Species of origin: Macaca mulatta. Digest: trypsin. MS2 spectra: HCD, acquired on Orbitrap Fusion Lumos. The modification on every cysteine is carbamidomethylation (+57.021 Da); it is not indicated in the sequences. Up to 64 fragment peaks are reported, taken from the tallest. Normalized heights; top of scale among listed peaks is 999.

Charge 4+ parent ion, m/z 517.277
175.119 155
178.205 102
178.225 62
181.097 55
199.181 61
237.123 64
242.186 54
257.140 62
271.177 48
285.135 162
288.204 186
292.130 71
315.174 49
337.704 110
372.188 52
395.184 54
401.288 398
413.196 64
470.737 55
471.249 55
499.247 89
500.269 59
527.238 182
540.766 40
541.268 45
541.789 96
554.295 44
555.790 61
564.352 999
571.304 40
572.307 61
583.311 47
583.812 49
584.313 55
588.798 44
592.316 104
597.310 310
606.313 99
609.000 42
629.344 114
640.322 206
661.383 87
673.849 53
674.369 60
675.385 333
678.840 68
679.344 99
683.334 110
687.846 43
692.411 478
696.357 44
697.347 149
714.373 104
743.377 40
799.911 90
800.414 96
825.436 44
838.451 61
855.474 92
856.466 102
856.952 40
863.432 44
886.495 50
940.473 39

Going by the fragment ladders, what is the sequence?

A precursor at m/z 517.277 with charge 4+ means a neutral mass of 2065.079 Da.

Here is the y series, read from the C-terminus and starting from water plus a proton (19.018):
y1 175.119: +156.101 = R
y2 288.204: +113.085 = L/I
y3 401.288: +113.084 = L/I
y4 564.352: +163.064 = Y
y5 692.411: +128.059 = Q
y6 855.474: +163.063 = Y
Subtract the last y ion from the whole peptide (MH+): 1210.61 = an unread stretch

b series, reading in from the N-terminus, initial value a proton (1.007):
b2 285.135: +284.128 = a gap that may be F + H (this step gives no order)
b3 413.196: +128.061 = Q
b4 527.238: +114.042 = N
b5 640.322: +113.084 = L/I
b6 697.347: +57.025 = G
b7 825.436: +128.089 = K
b8 940.473: +115.037 = D

Joining the ladders at b 940.473 and y 855.474: 271.15 = a gap that may be D + R (this step gives no order)

Reading, N- to C-terminus: <gap 284.128>QNLGKD<gap 271.15>YQYLLR (unresolved stretches are given as masses). L stands for leucine or isoleucine, which have the same mass.

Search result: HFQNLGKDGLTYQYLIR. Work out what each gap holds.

284.128: HF, 284.127 by calculation
271.15: GLT, 271.153 by calculation
Peptide mass: 2065.075 Da (calculated).

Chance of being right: 99%
Annotated peaks: 175.119 (y1) | 257.140 (a2) | 271.177 (y2-NH3) | 285.135 (b2) | 288.204 (y2) | 292.130 (internal YQ) | 395.184 (b3-H2O) | 401.288 (y3) | 413.196 (b3) | 470.737 (b8++) | 499.247 (b9++) | 527.238 (b4) | 555.790 (b10++) | 564.352 (y4) | 597.310 (b11-H2O++) | 606.313 (b11++) | 640.322 (b5) | 675.385 (y5-NH3) | 678.840 (b12-H2O++) | 679.344 (b12-H2O++ isotope) | 687.846 (b12++) | 692.411 (y5) | 697.347 (b6) | 825.436 (b7) | 838.451 (y6-NH3) | 855.474 (y6) | 940.473 (b8)